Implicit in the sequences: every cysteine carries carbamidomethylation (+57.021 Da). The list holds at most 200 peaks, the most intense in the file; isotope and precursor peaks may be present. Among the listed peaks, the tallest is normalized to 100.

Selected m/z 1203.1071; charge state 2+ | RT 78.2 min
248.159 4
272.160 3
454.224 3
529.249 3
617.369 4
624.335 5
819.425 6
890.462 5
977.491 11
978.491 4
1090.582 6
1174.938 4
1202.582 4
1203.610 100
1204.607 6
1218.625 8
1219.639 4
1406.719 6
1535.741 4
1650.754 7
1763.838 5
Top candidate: GTIAEGLLDESTGAISASDQQLTK (99%)
Mods: none; Chemical formula: C100H169N27O41; Calculated monoisotopic mass: 2404.1969 Da; Intensity explained: 42%; Cleavages seen: 12 of 23; Measured neutral mass: 2404.200 Da; Residues the ladder does not order: G1-I3, A4-L7, S11-T12, G13-A14, S18-D19, Q20-L22, T23-K24
Explained peaks:
248.159: y2
617.369: y5
819.425: y7
890.462: y8
977.491: y9
1090.582: y10
1218.625: y12
1406.719: y14
1535.741: y15
1650.754: y16
1763.838: y17
272.160: b3
454.224: b5-H2O
624.335: b7-H2O
978.491: y9 13C
1219.639: y12 13C

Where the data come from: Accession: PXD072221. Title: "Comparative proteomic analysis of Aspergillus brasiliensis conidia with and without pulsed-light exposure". Biological source: Aspergillus brasiliensis CBS 101740. Conditions of this sample: strain: CBS 101740; material: conidia; treatment: untreated control; dose: 0 J/cm2. Cleaved with trypsin. The instrument was Q Exactive HF.